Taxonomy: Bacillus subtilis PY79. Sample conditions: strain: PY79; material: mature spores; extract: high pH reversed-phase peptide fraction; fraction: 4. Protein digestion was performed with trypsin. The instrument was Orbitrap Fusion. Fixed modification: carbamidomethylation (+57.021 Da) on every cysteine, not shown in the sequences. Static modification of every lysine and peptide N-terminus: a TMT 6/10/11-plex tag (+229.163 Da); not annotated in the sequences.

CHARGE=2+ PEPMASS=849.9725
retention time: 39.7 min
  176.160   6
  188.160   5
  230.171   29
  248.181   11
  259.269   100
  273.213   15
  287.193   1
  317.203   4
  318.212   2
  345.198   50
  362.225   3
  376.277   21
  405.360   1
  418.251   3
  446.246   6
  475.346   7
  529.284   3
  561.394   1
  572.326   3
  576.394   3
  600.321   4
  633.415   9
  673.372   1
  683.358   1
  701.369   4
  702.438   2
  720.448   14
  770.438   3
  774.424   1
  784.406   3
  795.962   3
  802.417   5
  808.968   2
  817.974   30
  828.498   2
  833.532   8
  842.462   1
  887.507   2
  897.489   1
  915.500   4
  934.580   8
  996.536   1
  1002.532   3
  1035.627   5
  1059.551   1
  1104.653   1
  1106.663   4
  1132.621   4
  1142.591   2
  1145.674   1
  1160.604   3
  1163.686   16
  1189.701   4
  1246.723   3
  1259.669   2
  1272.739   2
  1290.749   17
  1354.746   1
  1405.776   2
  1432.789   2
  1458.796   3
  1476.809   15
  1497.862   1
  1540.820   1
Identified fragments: 376.28 [y(1) +K], 475.35 [y(2) +V], 576.39 [y(3) +T], 633.42 [y(4) +G], 720.45 [y(5) +S], 833.53 [y(6) +L], 934.58 [y(7) +T], 1035.63 [y(8) +T], 1106.66 [y(9) +A], 1354.75 [y(11) +TM[Oxidation]], 345.20 [b(1) +N[Deamidated]], 446.25 [b(2) +T], 702.44 [y(5)-H2O], 1189.70 [y(10)-CH4SO], 1290.75 [y(11)-CH4SO], 529.28 [b(3)-CH4SO], 600.32 [b(4)-CH4SO], 701.37 [b(5)-CH4SO], 802.42 [b(6)-CH4SO], 915.50 [b(7)-CH4SO], 1002.53 [b(8)-CH4SO], 1059.55 [b(9)-CH4SO], 1160.60 [b(10)-CH4SO], 1259.67 [b(11)-CH4SO], 317.20 [a(1)], 418.25 [a(2)], 817.97 [parent-CH4SO++], 230.17 [tag ion]
Possible identities:
#1 N[Deamidated]TM[Oxidation]ATTLSGTVK [0.99]
Molecular formula: C66[13C]8H129N15[15N]2O25S
Error: +1.7 ppm
Cleavages seen: 11 of 11
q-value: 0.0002
Residues the ladder does not order: none